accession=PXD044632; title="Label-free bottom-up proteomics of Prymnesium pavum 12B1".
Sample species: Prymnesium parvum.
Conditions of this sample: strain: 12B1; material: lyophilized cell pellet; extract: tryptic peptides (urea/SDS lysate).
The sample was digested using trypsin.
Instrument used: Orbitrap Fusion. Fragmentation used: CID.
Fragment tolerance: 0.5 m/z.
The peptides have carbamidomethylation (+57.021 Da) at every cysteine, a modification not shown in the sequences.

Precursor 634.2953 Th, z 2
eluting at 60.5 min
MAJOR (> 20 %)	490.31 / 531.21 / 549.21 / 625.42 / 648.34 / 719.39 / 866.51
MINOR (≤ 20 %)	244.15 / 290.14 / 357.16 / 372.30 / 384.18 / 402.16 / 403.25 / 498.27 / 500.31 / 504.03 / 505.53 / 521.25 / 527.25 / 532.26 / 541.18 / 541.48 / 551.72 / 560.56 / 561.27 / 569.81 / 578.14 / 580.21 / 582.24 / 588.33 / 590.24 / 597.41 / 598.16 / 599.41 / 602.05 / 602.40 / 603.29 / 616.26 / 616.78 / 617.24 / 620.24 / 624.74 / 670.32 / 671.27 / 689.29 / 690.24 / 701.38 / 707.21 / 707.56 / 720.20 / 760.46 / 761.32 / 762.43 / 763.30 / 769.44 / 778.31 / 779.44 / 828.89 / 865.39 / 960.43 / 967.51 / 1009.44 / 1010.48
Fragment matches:
ion	m/z
y2	290.14
y3	403.25
y4	490.31
y5	561.27
y6	648.34
y7	719.39
y8	866.51
y9	967.51
b4	402.16
b5	549.21
b6	620.24
b7	707.21
b8	778.31
b9	865.39
y7-18	701.38
b4-18	384.18
b5-18	531.21
b6-17	603.29
b7-18	689.29
b7-17	690.24
b8-17	761.32
b10-18	960.43
a5	521.25
prec-18(2+)	625.42
y7 M+1	720.20
b8 M+1	779.44
Peptide candidates:
1. DANTFASASLDR, probability 0.99
Precursor mass error: -6.3 ppm
Share of listed intensity explained: 68%
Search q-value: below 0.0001
From protein: Coatomer subunit beta' (AB1Y20_023666, A0AB34JF09)
Protein's organism: Prymnesium parvum
Measured neutral mass: 1266.576 Da